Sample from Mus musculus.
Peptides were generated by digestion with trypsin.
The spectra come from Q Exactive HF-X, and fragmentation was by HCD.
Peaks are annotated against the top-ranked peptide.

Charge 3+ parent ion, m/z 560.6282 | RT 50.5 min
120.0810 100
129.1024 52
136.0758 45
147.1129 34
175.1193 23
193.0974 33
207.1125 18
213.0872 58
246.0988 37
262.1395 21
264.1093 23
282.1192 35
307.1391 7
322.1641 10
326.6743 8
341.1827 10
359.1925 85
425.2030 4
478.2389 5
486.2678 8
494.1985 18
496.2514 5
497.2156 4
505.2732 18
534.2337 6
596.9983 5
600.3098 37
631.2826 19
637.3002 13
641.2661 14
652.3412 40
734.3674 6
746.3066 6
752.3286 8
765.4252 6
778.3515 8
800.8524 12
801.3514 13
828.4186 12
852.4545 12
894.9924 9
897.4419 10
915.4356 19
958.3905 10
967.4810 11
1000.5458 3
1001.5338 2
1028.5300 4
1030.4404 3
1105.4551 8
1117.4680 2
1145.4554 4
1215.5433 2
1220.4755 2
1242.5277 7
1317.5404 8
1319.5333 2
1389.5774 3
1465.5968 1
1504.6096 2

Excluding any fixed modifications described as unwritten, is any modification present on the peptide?
No reportable modification.

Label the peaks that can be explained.
y1+ (175.1193), y4+ (505.2732), y5+ (652.3412), y5++ (326.6743), y6+ (765.4252), y7+ (852.4545), y8+ (967.4810), b4+ (486.2678), b5+ (600.3098), b7+ (828.4186), b9+ (1028.5300), b8-H2O+ (897.4419), a9+ (1000.5458), imm(F) (120.0810)

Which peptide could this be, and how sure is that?
RESLNIDSIFSKDR
P(correct): 99%

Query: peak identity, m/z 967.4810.
The identity of the m/z 967.4810 peak is y8+: the last 8 residues (DSIFSKDR), charge 1+.

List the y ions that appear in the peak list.
y1, y4, y5, y6, y7 and y8.